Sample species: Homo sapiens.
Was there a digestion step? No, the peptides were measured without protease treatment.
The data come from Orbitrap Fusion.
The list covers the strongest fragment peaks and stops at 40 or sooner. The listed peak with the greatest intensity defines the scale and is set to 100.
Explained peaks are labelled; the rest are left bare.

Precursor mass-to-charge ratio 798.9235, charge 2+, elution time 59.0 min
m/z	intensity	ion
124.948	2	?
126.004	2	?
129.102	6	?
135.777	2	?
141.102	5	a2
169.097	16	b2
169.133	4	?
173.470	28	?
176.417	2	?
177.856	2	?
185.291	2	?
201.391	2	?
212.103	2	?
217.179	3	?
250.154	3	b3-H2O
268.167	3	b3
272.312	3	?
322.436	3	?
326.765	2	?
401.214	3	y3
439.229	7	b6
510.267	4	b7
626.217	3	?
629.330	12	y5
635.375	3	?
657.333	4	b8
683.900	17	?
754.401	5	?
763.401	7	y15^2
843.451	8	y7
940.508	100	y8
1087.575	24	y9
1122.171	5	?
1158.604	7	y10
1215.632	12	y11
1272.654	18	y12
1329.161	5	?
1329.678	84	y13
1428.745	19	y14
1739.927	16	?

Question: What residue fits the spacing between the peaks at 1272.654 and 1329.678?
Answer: They sit 57.024 apart, and that matches glycine (G) (residue mass 57.021).

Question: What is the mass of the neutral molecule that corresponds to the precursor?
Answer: 1595.832 Da. Working: subtract the proton mass 1.00728 from the m/z, then multiply by 2.

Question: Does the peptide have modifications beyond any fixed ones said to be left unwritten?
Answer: None to report.

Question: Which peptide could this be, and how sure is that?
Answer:
- APVGGGAFPTIVEREP (99%)

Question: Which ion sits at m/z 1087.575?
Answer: The ion at m/z 1087.575 is y9, corresponding to the last 9 residues (FPTIVEREP), charge 1+.

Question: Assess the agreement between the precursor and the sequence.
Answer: Calculation gives m/z 798.9227, hence an error of +1.1 ppm.